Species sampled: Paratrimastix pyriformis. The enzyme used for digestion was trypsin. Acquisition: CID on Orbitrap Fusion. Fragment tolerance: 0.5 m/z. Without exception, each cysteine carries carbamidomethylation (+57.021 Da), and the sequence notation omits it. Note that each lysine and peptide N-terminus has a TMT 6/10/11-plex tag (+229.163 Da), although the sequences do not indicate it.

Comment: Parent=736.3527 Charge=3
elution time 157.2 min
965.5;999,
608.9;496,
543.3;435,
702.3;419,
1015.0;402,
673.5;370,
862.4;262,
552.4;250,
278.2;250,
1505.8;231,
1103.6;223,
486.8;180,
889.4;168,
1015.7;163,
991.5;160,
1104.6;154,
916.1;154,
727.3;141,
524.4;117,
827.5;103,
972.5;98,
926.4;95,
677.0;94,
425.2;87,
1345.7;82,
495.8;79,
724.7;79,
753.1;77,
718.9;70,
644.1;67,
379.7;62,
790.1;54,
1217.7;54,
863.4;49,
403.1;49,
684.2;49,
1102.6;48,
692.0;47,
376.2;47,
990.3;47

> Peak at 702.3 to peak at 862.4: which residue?
With a residue mass of 160.0, cysteine (C) with carbamidomethylation matches the gap of 160.1.

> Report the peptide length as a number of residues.
The peptide is 17 residues long.

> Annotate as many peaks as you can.
b15^2+: 965.5
b9^2+: 608.9
b8-H2O^2+: 543.3
y6: 702.3
b16^2+: 1015.0
b10^2+: 673.5
y7: 862.4
b8^2+: 552.4
y2: 278.2
b11: 1505.8
b8: 1103.6
b6: 889.4
y8: 991.5
b14^2+: 916.1
b7-H2O: 972.5
b10: 1345.7
b7^2+: 495.8
y10: 1217.7
y7 isotope: 863.4

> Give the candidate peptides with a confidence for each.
{"EACEAVTILECPPMVVC": "secure, 99%"}